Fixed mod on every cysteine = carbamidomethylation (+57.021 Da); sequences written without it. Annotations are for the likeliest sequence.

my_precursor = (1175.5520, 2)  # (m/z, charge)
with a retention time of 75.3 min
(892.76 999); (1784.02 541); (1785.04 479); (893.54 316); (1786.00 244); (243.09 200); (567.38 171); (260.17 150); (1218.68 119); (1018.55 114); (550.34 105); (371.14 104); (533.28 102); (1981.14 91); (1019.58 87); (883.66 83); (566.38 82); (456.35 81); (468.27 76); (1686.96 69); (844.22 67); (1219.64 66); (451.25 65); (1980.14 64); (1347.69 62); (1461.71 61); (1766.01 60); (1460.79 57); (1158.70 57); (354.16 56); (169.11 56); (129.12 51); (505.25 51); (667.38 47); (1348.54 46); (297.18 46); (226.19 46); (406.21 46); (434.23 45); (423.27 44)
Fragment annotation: 129.12 b(2), 226.19 b(3)-NH3, 243.09 b(3), 354.16 b(4)-NH3, 371.14 b(4), 406.21 y(4), 451.25 b(5)-NH3, 468.27 b(5), 550.34 b(6)-NH3, 566.38 y(11)++, 567.38 b(6), 667.38 y(7), 844.22 y(16)++, 883.66 y(17)-H2O++, 892.76 y(17)++, 1018.55 y(10), 1019.58 y(10) M+1, 1218.68 y(12), 1347.69 y(13), 1348.54 y(13) M+1, 1460.79 y(14), 1461.71 y(14) M+1, 1686.96 y(16), 1766.01 y(17)-H2O, 1784.02 y(17), 1785.04 y(17) M+1, 1980.14 y(19), 1981.14 y(19) M+1
Top candidate: GANQPVPPELESLGMYSSSSSGR
Probability correct: 99%
Not ruled out: none in contention
Formula: C98H156N28O37S; Calculated monoisotopic mass: 2349.0907 Da; Precursor mass error: -0.5 ppm; Matched intensity: 76%; Bond coverage: 13 of 22; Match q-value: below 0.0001; Neutral mass: 2349.089 Da; Order taken from the database: G1-A2, P8-E9, G14-Y16, S20-R23

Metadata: This sample is of Toxoplasma gondii origin. Proteolytic enzyme: trypsin. Spectra were acquired on Orbitrap Eclipse. Fragment m/z values are accurate only to about 0.5.